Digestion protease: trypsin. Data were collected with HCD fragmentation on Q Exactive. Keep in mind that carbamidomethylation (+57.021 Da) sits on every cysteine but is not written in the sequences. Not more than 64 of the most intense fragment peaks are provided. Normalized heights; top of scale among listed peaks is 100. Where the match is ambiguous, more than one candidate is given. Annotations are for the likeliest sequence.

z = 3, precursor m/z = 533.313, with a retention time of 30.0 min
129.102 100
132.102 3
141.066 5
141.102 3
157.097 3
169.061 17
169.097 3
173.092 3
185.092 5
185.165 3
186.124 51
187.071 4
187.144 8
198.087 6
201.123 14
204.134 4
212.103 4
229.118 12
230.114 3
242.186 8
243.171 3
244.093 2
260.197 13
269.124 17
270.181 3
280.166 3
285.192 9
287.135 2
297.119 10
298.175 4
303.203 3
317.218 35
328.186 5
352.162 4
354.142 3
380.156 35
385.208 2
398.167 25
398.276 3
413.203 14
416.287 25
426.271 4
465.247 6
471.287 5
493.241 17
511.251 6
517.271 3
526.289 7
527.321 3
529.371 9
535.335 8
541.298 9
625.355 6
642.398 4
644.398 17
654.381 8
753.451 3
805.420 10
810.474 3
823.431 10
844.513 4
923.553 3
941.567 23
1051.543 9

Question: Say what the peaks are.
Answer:
132.102 y1
260.197 y2
317.218 y3
416.287 y4
529.371 y5
644.398 y6
844.513 y8
941.567 y9
471.287 y9++
535.335 y10++
642.398 y12++
187.071 b2
244.093 b3
242.186 y2-H2O
243.171 y2-NH3
398.276 y4-H2O
923.553 y9-H2O
169.061 b2-H2O
297.119 b4-H2O
398.167 b5-H2O
511.251 b6-H2O
823.431 b9-H2O
1051.543 b11-H2O
212.103 int(GAT-H2O)
230.114 int(GAT)
270.181 int(LVG)
280.166 int(PSI-H2O)
285.192 int(VGK)
287.135 int(GGAT)
298.175 int(PSI)
328.186 int(DLV)
385.208 int(DLVG)
413.203 int(PSID)
426.271 int(LKPS)
526.289 int(PSIDL)
625.355 int(PSIDLV)

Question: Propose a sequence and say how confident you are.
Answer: EGGATLKPSIDLVGKI
Certainty: confident, 99%